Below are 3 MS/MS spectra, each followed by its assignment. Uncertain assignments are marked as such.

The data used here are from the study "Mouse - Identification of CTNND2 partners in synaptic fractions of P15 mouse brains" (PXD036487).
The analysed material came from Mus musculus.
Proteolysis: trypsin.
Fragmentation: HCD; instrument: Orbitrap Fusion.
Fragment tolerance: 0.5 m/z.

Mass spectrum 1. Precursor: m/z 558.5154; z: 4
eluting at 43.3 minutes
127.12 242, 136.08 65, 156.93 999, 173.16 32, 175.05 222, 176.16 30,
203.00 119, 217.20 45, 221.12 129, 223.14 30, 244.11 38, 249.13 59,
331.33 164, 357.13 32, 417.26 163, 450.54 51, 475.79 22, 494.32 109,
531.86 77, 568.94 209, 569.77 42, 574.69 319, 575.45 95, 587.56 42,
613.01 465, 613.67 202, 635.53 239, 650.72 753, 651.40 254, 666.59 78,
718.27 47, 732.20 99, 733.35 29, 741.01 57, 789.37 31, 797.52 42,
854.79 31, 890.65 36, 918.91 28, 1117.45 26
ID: unidentified

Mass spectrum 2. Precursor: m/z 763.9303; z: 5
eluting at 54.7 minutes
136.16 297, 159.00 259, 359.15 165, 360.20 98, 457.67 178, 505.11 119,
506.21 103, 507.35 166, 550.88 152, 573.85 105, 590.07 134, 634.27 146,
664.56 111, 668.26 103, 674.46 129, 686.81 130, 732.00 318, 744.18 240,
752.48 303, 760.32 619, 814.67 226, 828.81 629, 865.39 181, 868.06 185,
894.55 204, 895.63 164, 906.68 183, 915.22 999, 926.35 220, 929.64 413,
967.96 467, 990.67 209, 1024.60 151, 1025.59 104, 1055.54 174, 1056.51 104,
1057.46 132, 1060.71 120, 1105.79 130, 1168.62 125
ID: NHSKYPAPSSSSSSSSSSSSSSPSSVNYSESNSTDSTK
Confidence in the match: 90%
Mods: none
Calculated monoisotopic mass: 3814.6162 Da
Protein: Ran-binding protein 10 (Ranbp10, Q6VN19)
Peak identities: 136.16 = Imm-Y, 752.48 = y7, 828.81 = b26^3+, 1055.54 = y10, 1056.51 = y10 isotope, 1057.46 = b22^2+

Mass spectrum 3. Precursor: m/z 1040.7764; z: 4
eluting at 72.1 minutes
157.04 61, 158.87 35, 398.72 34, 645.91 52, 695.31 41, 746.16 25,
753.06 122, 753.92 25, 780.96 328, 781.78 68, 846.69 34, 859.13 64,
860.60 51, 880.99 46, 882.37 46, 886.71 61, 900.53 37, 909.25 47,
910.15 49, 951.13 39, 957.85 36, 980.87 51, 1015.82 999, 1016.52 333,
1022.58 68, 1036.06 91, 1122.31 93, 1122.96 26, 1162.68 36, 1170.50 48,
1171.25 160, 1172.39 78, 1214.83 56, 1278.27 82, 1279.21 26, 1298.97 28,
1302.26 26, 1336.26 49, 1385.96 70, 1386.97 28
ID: DSGGAAVAEQVLSIM(ox)EIILDESNAEPLSEDKGNLLLTGDK at M+2
Confidence in the match: 45%
Peak identities: 695.31 = y13^2+, 780.96 = y22-18^3+, 900.53 = y17^2+, 1036.06 = precursor-18^4+